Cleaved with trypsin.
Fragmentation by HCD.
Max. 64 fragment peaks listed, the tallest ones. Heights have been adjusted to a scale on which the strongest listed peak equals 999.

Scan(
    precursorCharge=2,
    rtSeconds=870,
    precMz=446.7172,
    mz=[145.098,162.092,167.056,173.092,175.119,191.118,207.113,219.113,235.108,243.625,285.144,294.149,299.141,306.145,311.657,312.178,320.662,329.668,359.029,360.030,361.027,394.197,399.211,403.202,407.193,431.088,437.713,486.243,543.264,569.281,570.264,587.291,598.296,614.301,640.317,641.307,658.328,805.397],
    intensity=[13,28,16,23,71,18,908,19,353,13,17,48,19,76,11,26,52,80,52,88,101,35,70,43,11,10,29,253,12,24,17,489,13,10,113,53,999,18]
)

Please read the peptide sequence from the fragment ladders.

Precursor at m/z 446.7172 and 2+, hence neutral mass 891.420 Da.

Here is the y series, read from the C-terminus and starting from water plus a proton (19.018):
y1 175.119: +156.101 = R
y2 312.178: +137.059 = H
y3 399.211: +87.033 = S
y4 486.243: +87.032 = S
y5 587.291: +101.048 = T
y6 658.328: +71.037 = A
y7 805.397: +147.069 = F
What is left from the last y ion to MH+: 87.03 = S

The b ladder begins at 1.007 (a proton) and is read from the N-terminus:
b2 235.108: +234.101 = possibly A + Y, or F + S, or H + P (order not shown)
b3 306.145: +71.037 = A
b4 407.193: +101.048 = T

Peptide: SFATSSHR | calculated mass: 891.420 Da.

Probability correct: 0.99
Marked peaks: 658.328 y6; 207.113 a2; 587.291 y5; 235.108 b2; 486.243 y4; 640.317 y6-H2O; 329.668 y6++; 306.145 b3; 175.119 y1; 399.211 y3; 641.307 y6-NH3; 320.662 y6-H2O++; 294.149 y5++; 403.202 y7++; 394.197 y7-H2O++; 437.713 p-H2O++; 312.178 y2; 569.281 y5-H2O; 173.092 int AT; 219.113 int FA; 191.118 int FA-CO; 805.397 y7; 285.144 y5-H2O++; 570.264 y5-NH3; 243.625 y4++; 145.098 int AT-CO; 407.193 b4